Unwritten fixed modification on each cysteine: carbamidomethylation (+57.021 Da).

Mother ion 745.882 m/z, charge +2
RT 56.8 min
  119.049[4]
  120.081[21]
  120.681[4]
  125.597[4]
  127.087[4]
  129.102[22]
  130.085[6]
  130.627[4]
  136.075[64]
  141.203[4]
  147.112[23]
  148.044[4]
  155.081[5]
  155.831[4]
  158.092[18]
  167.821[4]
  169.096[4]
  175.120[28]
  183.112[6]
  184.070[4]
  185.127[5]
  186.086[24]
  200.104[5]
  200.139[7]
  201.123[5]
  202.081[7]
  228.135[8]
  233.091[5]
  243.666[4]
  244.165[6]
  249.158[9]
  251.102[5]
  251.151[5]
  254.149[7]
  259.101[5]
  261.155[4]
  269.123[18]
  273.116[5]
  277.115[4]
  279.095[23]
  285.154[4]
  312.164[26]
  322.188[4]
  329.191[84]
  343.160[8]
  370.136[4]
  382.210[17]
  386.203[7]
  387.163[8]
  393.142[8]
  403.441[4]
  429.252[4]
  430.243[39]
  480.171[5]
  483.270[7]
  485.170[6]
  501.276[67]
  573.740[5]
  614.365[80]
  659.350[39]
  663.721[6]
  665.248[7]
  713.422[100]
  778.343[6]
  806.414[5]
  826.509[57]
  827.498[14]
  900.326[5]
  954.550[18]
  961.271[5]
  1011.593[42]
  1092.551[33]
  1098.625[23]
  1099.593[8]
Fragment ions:
PG-CO internal	127.09
imm Y	136.08
PG internal	155.08
y1-NH3	158.09
y1	175.12
NS-H2O internal	184.07
IA internal	185.13
GQ internal	186.09
NS internal	202.08
a2	251.10
NSG internal	259.10
b2	279.10
y3-NH3	312.16
y3	329.19
SGQI internal	386.20
NSGQ internal	387.16
b3	393.14
y4	430.24
b4	480.17
y5-H2O	483.27
y5	501.28
y6	614.37
b6	665.25
y7	713.42
b7	778.34
y8	826.51
y10	1011.59
y11	1098.63
Proposed peptides:
1. YDNSGQIVIATPGR (prob. 99%)
Mods: none; Calculated monoisotopic mass: 1489.7525 Da; Explained intensity: 66%; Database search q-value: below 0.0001; From protein: ATP-dependent RNA helicase MAK5 (MAK5, P38112); Protein positions: 296-309; Measured neutral mass: 1489.749 Da; Residues whose order the peaks leave open: Y1-D2, G5-Q6, P12-G13

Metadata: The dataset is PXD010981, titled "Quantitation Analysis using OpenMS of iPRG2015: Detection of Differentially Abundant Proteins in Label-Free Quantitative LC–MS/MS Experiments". Species: Saccharomyces cerevisiae. Sample details: strain: S288c (ATCC 204508); material: tryptic digest of whole cells with spiked-in protein digests; spike-in mixture: sample 1. Proteins were cut into peptides with trypsin. Fragmentation by HCD; spectra measured on Q Exactive.